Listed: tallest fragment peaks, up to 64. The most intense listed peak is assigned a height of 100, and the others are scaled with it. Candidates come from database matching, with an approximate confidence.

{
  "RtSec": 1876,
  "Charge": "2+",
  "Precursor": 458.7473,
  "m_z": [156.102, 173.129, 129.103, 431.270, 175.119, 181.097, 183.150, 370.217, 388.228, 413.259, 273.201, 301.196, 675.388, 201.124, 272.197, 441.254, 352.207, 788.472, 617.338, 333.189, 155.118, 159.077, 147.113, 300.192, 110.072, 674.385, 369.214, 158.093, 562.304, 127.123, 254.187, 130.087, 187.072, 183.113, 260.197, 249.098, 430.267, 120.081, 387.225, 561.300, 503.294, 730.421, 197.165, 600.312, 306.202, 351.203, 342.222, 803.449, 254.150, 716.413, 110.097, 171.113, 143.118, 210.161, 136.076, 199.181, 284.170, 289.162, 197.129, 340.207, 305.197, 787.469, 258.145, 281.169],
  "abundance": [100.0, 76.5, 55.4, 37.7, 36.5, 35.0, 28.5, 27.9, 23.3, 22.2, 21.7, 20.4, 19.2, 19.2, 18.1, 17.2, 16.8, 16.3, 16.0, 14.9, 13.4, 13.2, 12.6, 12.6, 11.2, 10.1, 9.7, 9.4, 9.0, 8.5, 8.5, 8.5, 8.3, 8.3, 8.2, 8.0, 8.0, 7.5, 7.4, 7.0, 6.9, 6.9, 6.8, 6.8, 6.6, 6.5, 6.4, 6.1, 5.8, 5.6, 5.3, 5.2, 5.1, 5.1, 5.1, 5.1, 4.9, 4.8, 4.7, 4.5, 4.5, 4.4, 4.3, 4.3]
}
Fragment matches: 175.119 [y1 +R]; 289.162 [y2 +N]; 503.294 [y4 +TL]; 617.338 [y5 +N]; 730.421 [y6 +L]; 187.072 [b2 +DA]; 158.093 [y1-NH3]; 600.312 [y5-NH3]; 159.077 [a2]
Sequences that fit:
  DALNTLNR [90%]
Chemical formula: C37H65N13O14
Calculated mass: 915.4774 Da
Intensity explained: 12%
Species: Mus musculus
Neutral mass: 915.480 Da

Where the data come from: The sample was prepared from Mus musculus. Sample details: strain: C57BL/6J; material: isolated lung alveolar type 2 cells; genotype: wild type (WT/CreERT). Proteolysis: trypsin. Acquired on Q Exactive HF with HCD.